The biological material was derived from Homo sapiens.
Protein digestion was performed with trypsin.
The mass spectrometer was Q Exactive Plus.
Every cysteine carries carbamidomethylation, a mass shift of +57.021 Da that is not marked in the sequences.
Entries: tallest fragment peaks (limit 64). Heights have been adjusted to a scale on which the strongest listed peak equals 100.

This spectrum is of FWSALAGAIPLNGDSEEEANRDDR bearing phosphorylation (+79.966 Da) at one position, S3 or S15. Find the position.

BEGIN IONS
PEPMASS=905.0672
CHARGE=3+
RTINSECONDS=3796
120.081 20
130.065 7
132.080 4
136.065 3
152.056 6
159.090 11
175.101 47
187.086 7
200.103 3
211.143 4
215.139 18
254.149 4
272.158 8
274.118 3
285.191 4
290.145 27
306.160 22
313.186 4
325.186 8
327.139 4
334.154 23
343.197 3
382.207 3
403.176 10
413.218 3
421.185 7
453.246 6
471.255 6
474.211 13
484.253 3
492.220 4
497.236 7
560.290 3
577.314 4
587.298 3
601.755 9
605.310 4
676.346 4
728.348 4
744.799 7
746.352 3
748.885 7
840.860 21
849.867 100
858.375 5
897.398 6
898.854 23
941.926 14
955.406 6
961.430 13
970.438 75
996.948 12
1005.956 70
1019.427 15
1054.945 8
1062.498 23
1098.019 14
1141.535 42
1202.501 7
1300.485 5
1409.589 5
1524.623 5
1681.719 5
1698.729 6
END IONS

For y15²⁺ at 898.854, y18²⁺ at 1019.427 and y19²⁺ at 1054.945, S15 gives a match and placement on S3 gives none. The site is S15, and the peptide is written FWSALAGAIPLNGDS[Phospho]EEEANRDDR.

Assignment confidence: 0.99
Ion assignments: y15-H3PO4²⁺ = 849.867, y18-H3PO4²⁺ = 970.438, y19-H3PO4²⁺ = 1005.956, y22-H3PO4²⁺ = 1141.535, y2 = 290.145, y20-H3PO4²⁺ = 1062.498, y15²⁺ = 898.854, b2 = 334.154, a2 = 306.160, Imm-F = 120.081, y18²⁺ = 1019.427, y21-H3PO4²⁺ = 1098.019, y17-H3PO4²⁺ = 941.926, b4-H2O = 474.211, Imm-W = 159.090, b3-H2O = 403.176, y10-H3PO4²⁺ = 601.755, internal SAL = 272.158, internal PLN = 325.186, y19²⁺ = 1054.945, internal PLNGD = 497.236, y10-H3PO4 = 1202.501, y13-H3PO4²⁺ = 744.799, b3 = 421.185, y15-H3PO4 = 1698.729, y16²⁺ = 955.406, y7-NH3 = 858.375, y10 = 1300.485, y6-H2O = 728.348, a5 = 577.314, b6 = 676.346, internal IP = 211.143, b5 = 605.310, internal SAL-H2O = 254.149, internal ALAG = 313.186, b4 = 492.220, y6 = 746.352, internal PLNG = 382.207, internal SALA = 343.197, internal AGA = 200.103, internal WS = 274.118, b5-H2O = 587.298